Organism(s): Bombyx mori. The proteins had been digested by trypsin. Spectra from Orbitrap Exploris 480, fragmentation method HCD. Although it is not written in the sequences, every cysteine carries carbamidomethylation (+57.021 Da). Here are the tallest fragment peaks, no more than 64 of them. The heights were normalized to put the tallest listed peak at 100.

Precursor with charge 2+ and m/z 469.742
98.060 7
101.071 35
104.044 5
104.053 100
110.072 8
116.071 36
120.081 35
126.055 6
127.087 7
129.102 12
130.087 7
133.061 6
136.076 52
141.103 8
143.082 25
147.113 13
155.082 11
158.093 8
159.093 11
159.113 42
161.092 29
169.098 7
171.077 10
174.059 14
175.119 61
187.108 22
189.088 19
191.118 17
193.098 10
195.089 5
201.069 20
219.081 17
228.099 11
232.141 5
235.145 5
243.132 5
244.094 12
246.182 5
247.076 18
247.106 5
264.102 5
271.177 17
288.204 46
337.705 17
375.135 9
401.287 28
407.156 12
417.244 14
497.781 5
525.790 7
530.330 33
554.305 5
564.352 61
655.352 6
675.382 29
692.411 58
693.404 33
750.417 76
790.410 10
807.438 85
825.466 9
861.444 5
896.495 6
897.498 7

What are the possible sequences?
  MDQYILR (prob. 99%)

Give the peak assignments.
175.119 = y1, 288.204 = y2, 401.287 = y3, 564.352 = y4, 692.411 = y5, 807.438 = y6, 247.076 = b2, 375.135 = b3, 158.093 = y1-NH3, 271.177 = y2-NH3, 675.382 = y5-NH3, 790.410 = y6-NH3, 219.081 = a2, 244.094 = int DQ, 407.156 = int DQY, 101.071 = Q immonium, 104.053 = M immonium, 136.076 = Y immonium
Likely co-fragmented peptide: SVAPGPAGLTEHLR (3+), giving 187.108 = b2, 554.305 = y4, 655.352 = y5, 750.417 = b9, 825.466 = y7, 896.495 = y8